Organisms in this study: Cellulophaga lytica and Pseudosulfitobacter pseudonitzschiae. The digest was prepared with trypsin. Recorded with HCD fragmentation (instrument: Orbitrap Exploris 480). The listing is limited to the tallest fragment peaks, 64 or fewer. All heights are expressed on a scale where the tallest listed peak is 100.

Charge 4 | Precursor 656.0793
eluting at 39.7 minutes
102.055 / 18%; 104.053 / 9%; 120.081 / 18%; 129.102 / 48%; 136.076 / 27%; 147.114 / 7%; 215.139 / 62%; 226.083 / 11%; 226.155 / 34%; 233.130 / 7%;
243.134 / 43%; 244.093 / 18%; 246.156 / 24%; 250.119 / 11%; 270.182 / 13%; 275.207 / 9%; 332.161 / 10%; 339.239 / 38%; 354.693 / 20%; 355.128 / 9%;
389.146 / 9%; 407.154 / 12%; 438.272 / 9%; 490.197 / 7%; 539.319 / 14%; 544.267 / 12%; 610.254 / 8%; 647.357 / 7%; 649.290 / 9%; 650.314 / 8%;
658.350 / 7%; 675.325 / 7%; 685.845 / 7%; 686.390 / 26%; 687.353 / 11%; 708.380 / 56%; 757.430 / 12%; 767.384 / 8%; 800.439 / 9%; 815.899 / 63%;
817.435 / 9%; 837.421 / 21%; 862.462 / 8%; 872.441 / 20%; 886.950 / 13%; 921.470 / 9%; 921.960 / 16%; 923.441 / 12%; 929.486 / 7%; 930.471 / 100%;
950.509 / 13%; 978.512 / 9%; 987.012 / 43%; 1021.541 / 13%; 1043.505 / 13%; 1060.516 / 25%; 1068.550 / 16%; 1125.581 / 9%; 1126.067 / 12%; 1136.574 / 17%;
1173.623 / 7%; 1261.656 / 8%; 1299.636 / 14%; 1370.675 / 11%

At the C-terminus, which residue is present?
K = lysine.

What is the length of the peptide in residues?
21 residues.

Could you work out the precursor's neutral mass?
Taking the proton mass 1.00728 off the m/z and then multiplying by 4 gives 2620.288 Da.

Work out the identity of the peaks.
y1 +K (147.114), y2 +K (275.207), y3 +Y (438.272), y4 +T (539.319), y5 +F (686.390), y6 +M (817.435), y8 +EN (1060.516), y14^2 (886.950), y15^2 +S (930.471), y16^2 +I (987.012), y16^3 (658.350), y17^2 +Y (1068.550), y18^2 +N (1125.581), b2 +LE (243.134), b5 +ENY (649.290), b11^2 (675.325), y1-H2O (129.102), y8-NH3 (1043.505), y15-H2O^2 (921.470), y15-NH3^2 (921.960), y16-NH3^2 (978.512), b14-NH3^2 (837.421), a2 (215.139), internal-EN-H2O (226.083), internal-EN (244.093), imm(E) (102.055), imm(M) (104.053), imm(F) (120.081), imm(Y) (136.076)

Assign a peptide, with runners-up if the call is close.
- LEENYISTERNVIENMFTYKK | high, 99%

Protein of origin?
TonB-dependent receptor plug (Celly_2491, F0RI27, Cellulophaga lytica), residues 486 to 506.

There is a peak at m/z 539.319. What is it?
The peak at m/z 539.319 comes from y4, that is, the last 4 residues (TYKK), charge 1+.

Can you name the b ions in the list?
b2, b5 and b11.

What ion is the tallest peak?
m/z 930.471 corresponds to y15^2, i.e. the last 15 residues (STERNVIENMFTYKK), charge 2+.